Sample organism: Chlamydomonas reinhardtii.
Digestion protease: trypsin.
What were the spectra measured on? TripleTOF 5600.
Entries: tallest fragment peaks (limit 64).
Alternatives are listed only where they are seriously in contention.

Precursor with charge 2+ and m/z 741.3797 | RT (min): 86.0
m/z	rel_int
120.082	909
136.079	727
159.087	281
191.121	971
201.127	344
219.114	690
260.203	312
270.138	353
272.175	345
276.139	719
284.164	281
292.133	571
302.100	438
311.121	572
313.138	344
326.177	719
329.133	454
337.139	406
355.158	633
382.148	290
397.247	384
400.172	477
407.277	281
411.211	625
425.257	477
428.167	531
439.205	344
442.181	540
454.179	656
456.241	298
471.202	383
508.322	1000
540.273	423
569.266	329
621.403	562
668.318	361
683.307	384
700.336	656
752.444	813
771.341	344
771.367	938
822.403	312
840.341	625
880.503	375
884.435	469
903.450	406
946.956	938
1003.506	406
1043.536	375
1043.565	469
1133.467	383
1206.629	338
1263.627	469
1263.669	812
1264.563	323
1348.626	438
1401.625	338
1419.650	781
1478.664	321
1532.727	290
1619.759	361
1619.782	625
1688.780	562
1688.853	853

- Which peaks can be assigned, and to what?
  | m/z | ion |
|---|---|
| 260.203 | y2 +LK |
| 508.322 | y4 +TF |
| 621.403 | y5 +I |
| 752.444 | y6 +M |
| 880.503 | y7 +Q |
| 1043.565 | y8 +Y |
| 1206.629 | y9 +Y |
| 1263.669 | y10 +G |
| 219.114 | b2 +AF |
| 276.139 | b3 +G |
| 439.205 | b4 +Y |
| 191.121 | a2 |
| 120.082 | Imm-F |
| 136.079 | Imm-Y |

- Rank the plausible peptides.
  AFGYYQMITFLK
Conf.: secure
Competing matches: none